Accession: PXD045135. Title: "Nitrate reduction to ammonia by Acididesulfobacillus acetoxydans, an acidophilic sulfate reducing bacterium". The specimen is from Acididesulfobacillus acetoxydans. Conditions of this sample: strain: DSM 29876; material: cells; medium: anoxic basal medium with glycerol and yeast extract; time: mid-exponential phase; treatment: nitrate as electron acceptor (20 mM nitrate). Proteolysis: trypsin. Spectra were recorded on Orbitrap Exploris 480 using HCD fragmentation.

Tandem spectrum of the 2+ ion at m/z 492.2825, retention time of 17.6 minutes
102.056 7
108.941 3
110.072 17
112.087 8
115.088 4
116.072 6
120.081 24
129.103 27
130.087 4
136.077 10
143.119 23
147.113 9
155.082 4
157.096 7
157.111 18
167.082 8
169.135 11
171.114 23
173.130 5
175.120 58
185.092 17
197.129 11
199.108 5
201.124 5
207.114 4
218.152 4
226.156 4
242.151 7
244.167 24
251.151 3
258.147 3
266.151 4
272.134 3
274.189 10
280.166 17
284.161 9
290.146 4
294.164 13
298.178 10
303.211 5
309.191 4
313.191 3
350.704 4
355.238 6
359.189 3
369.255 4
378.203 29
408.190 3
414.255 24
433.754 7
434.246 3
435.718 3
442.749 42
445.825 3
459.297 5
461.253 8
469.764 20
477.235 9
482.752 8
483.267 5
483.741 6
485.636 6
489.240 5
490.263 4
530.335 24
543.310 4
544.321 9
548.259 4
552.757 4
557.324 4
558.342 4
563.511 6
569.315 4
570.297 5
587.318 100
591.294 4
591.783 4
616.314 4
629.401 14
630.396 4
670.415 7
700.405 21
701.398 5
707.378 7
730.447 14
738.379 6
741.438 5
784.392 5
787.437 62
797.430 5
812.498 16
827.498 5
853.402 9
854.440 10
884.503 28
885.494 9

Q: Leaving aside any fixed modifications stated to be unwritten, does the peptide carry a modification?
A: No modification to report.

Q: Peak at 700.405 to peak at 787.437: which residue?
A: The spacing comes out at 87.032. That corresponds to serine (S), residue mass 87.032.

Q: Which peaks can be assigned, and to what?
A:
587.318,y5
787.437,y7
175.120,y1
442.749,y8^2
700.405,y6
157.111,y1-H2O
280.166,internal PSL-H2O
294.164,y5^2
169.135,a2
197.129,b2
274.189,y2
298.178,internal PSL
284.161,b3
112.087,imm R-NH3
102.056,imm E
570.297,y5-NH3
266.151,b3-H2O
569.315,y5-H2O
350.704,y6^2
490.263,y4

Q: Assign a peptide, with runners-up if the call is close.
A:
- VPSLPSEVR	99%

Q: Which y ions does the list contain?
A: y1, y2, y4, y5, y6, y7 and y8.

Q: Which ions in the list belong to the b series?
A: b2 and b3.

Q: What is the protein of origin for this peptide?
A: Lipoprotein (DEACI_0822, A0A8S0W9P8), residues 105 to 113.